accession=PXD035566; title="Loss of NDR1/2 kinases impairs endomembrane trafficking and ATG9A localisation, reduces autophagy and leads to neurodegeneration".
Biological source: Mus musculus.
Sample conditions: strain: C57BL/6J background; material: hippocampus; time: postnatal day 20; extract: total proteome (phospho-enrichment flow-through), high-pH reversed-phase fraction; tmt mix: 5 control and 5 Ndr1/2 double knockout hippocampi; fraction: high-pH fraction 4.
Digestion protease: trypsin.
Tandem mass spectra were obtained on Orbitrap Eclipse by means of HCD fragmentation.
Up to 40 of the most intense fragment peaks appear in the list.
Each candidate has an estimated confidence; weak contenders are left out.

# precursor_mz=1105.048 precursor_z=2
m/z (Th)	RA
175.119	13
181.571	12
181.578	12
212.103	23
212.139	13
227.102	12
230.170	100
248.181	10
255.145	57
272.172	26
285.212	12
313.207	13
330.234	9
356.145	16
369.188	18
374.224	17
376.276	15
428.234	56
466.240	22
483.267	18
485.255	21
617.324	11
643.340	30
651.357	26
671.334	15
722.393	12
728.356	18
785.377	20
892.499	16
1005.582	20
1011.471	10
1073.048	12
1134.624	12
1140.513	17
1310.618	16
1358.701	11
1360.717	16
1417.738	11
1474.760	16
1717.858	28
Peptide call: (tmt)-M(ox)DGWGGPEELGLAPAPNPR
Estimated confidence: 0.99
Competing matches: n/a
Modified residues: a TMT 6/10/11-plex tag on the N-terminus and oxidation on M1 | Calculated monoisotopic mass: 2208.0836 Da | Matched intensity: 78% | Cleavages seen: 12 of 18 | Protein: Protein shisa-7 (Shisa7, Q8C3Q5) | Protein positions: 383-401 | Precursor neutral mass: 2208.081 Da | Residues the ladder does not order: M1-D2, G3-W4, P7-E8, G11-L12, P14-A15, P16-N17
Fragment annotation: 175.12 y1; 212.10 int(GGP); 230.17 intact tag; 255.15 y2-17; 272.17 y2; 356.15 int(PEE); 369.19 y3-17; 428.23 b2-64; 466.24 y4-17; 483.27 y4; 485.26 b3-64; 651.36 y6; 671.33 b4-64; 722.39 y7; 728.36 b5-64; 785.38 b6-64; 892.50 y9; 1005.58 y10; 1011.47 b8-64; 1073.05 precursor-64^2; 1134.62 y11; 1140.51 b9-64; 1310.62 b11-64; 1360.72 y13; 1417.74 y14; 1474.76 y15; 1717.86 y17